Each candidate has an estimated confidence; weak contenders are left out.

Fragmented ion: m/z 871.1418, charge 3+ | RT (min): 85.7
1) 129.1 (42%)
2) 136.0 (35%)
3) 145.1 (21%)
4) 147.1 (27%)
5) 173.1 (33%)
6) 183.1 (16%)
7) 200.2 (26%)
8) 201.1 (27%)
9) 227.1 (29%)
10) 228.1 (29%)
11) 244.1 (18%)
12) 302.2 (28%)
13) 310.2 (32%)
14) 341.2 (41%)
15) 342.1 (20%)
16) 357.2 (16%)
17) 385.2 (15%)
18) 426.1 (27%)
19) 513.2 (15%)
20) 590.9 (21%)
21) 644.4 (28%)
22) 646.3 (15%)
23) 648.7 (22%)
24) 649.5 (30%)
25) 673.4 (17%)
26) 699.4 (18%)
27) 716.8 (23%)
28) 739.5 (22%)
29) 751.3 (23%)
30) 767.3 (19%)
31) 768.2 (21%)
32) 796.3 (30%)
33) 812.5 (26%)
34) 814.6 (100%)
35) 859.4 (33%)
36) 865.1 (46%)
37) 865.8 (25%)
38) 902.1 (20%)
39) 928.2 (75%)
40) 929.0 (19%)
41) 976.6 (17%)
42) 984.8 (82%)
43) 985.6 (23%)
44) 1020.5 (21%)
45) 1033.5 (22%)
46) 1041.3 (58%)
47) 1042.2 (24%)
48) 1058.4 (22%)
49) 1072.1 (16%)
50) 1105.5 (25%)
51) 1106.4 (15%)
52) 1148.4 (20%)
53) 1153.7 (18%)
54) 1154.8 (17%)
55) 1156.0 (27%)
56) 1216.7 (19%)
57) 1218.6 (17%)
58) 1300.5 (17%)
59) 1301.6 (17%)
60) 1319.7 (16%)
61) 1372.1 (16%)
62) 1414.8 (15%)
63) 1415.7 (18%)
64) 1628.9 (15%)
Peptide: TAETQLLNIGGVNFSSVRSTILYK, probability 0.99
Mods: none
Elemental formula: C116H191N31O37
Share of listed intensity explained: 46%
Backbone bonds with an ion: 12 of 23
Measured neutral mass: 2610.404 Da
Fragment ions: y1-18 at 129.1 | imm(Y) at 136.0 | a2 at 145.1 | y1 at 147.1 | b2 at 173.1 | b3 at 302.2 | y2 at 310.2 | b4-18 at 385.2 | b5-18 at 513.2 | b6 at 644.4 | b7-18 at 739.5 | y15^2 at 814.6 | parent-18^3 at 865.1 | y17^2 at 928.2 | y18^2 at 984.8 | y19^2 at 1041.3 | y20^2 at 1105.5 | y10 at 1153.7 | y21^2 at 1156.0 | y11 at 1300.5 | y11 M+1 at 1301.6 | y12 at 1414.8

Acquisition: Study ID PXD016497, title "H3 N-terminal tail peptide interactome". The sample comes from Xenopus laevis. The sample: material: egg extract; extract: biotinylated H3.3 N-terminal tail peptide pull-down, streptavidin beads. Digestion of the proteins employed trypsin. The mass spectrometer used was Orbitrap Fusion, with HCD as the fragmentation method. Fragment m/z values are accurate only to about 0.5.